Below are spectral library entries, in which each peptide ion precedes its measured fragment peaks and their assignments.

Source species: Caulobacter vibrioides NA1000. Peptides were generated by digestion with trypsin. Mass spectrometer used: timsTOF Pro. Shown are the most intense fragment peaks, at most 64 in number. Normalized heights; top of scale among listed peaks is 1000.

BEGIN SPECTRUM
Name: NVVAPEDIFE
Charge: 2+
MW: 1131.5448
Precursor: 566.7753
(214.128 155) / (254.183 136) / (276.114 119)
(295.126 1000) y2 / (313.182 322) b3 / (324.115 121) int PED-H2O
(342.119 324) / (342.129 491) int PED / (343.126 511)
(349.181 136) / (359.152 143) / (367.191 128) b4-NH3
(376.148 177) / (384.223 433) b4 / (389.107 138)
(413.162 487) int APED / (418.692 143) / (421.239 155)
(427.211 126) / (431.190 172) / (439.181 148)
(447.225 126) / (452.306 140) / (455.211 424) int PEDI
(470.149 177) / (481.742 177) / (498.149 189)
(513.232 140) / (523.333 136) / (527.252 291)
(536.236 148) / (544.196 143) / (552.231 128)
(563.247 182) / (574.297 261) / (588.289 131)
(602.283 140) / (607.299 160) / (613.342 119)
(622.289 114) / (625.318 215) / (625.362 167)
(639.302 140) / (640.290 237) / (651.301 119)
(668.326 245) / (669.321 380) / (725.339 530) b7
(739.353 266) / (749.325 286) y6 / (750.344 339)
(764.405 123) / (767.459 225) / (772.385 136)
(793.404 121) / (815.410 119) / (820.463 232)
(822.403 225) / (838.423 966) b8 / (838.446 279)
(881.889 119) / (971.883 128) / (985.504 182) b9
(1086.938 121)
END SPECTRUM
Match probability: 95%